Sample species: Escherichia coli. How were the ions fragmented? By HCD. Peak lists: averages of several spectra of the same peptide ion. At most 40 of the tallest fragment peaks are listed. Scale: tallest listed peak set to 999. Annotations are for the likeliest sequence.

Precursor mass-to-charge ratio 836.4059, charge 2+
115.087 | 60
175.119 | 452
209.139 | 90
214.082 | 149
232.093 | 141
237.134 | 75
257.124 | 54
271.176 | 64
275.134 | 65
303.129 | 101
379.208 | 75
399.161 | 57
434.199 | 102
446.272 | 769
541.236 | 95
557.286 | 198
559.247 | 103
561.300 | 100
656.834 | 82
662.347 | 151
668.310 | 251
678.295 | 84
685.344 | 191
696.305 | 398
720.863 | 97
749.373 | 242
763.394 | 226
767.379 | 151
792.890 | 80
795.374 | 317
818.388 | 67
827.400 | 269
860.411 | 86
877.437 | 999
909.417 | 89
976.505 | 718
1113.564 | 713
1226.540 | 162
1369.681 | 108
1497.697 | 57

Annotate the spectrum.
* 175.119 = y1
* 446.272 = y4
* 561.300 = y5
* 662.347 = y6
* 763.394 = y7
* 877.437 = y8
* 976.505 = y9
* 1113.564 = y10
* 557.286 = y10^2
* 656.834 = y12^2
* 1369.681 = y13
* 685.344 = y13^2
* 720.863 = y14^2
* 792.890 = y16^2
* 232.093 = b3
* 303.129 = b4
* 559.247 = b7
* 696.305 = b8
* 795.374 = b9
* 909.417 = b10
* 1226.540 = b13
* 1497.697 = b16
* 271.176 = y2-17
* 860.411 = y8-17
* 214.082 = b3-18
* 399.161 = b6-18
* 541.236 = b7-18
* 678.295 = b8-18
* 275.134 = a4
* 668.310 = a8
* 767.379 = a9
* 827.400 = prec-18^2
* 209.139 = HV-28 internal
* 237.134 = HV internal
* 257.124 = GGQ(+14.02) internal
* 379.208 = Q(+14.02)HV internal

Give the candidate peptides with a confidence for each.
  SSGAGGQ(+14.02)HVNTTDSAIR	almost certain

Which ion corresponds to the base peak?
Peak m/z 877.437 -> y8: the last 8 residues (NTTDSAIR), charge 1+.

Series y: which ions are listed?
y1, y4, y5, y6, y7, y8, y9, y10, y12, y13, y14 and y16.

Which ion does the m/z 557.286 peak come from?
m/z 557.286 is labelled y10^2, which refers to the last 10 residues (HVNTTDSAIR), charge 2+.

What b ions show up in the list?
b3, b4, b7, b8, b9, b10, b13 and b16.